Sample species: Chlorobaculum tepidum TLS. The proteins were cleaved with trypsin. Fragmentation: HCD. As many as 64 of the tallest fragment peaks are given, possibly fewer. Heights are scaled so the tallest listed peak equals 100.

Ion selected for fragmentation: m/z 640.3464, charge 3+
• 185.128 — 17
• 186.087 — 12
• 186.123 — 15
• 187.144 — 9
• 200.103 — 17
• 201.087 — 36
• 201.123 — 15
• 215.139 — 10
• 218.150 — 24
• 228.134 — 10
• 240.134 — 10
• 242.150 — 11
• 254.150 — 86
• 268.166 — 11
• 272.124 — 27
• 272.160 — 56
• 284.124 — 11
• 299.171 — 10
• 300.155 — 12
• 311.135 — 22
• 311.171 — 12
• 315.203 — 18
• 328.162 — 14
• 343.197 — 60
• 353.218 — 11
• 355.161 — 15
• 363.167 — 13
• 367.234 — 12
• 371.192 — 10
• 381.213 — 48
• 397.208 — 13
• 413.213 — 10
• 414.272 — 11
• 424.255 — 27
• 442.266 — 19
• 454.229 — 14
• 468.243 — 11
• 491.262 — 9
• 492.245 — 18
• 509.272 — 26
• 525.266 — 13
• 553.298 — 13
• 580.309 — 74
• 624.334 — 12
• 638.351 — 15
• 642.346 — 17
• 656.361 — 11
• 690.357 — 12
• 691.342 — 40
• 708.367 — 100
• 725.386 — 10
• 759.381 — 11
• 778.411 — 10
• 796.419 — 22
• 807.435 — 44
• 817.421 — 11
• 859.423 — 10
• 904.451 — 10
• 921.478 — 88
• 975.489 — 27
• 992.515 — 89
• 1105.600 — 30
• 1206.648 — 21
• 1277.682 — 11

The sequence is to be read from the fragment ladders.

The precursor at m/z 640.3464 with charge 3+ has a neutral mass of 1918.017 Da.

y fragments, read from the C-terminus, starting with one water and one proton (19.018):
y2 218.150: +199.132 = a gap that may be A + K (this step gives no order)
y3 381.213: +163.063 = Y
y4 509.272: +128.059 = Q
y5 580.309: +71.037 = A
y6 708.367: +128.058 = Q
y7 807.435: +99.068 = V
y8 921.478: +114.043 = N
y9 992.515: +71.037 = A
y10 1105.600: +113.085 = L/I
y11 1206.648: +101.048 = T
y12 1277.682: +71.034 = A
Subtracting the last y ion from MH+: 641.34 = an unassigned stretch

b ladder as read from the N-terminus, with a proton (1.007) as the base:
b(n) 272.160: +271.153 = an unassigned stretch
b(n) 343.197: +71.037 = A
b(n) 442.266: +99.069 = V
b(n) 642.346: +200.080 = a gap that may be A + E, or C + P (this step gives no order)

From these steps alone: (271.153 Da)AV(200.080 Da)ATLANVQAQY(199.132 Da). Mass does not tell L from I, so L stands for either.

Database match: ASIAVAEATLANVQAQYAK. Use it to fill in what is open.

The gap of 271.153 is ASI, calculated 271.153.
The gap of 200.080 is AE, calculated 200.080.
The gap of 199.132 is AK, calculated 199.132.
The whole peptide comes to 1918.016 Da, against 1918.017 measured.

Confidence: high
Fragment annotation: 218.150 y2; 381.213 y3; 509.272 y4; 580.309 y5; 708.367 y6; 807.435 y7; 921.478 y8; 992.515 y9; 1105.600 y10; 553.298 y10++; 1206.648 y11; 1277.682 y12; 272.160 b3; 343.197 b4; 442.266 b5; 642.346 b7; 201.123 y2-NH3; 491.262 y4-H2O; 492.245 y4-NH3; 691.342 y6-NH3; 904.451 y8-NH3; 975.489 y9-NH3; 254.150 b3-H2O; 424.255 b5-H2O; 624.334 b7-H2O; 796.419 b9-H2O; 315.203 a4; 414.272 a5; 185.128 int. IA; 186.087 int. AN; 187.144 int. TL-CO; 200.103 int. QA; 201.087 int. AE; 215.139 int. TL; 228.134 int. VQ; 242.150 int. AVA; 272.124 int. AEA; 299.171 int. LAN; 300.155 int. VAE; 328.162 int. QAQ; 363.167 int. AQY; 371.192 int. AVAE; 413.213 int. ANVQ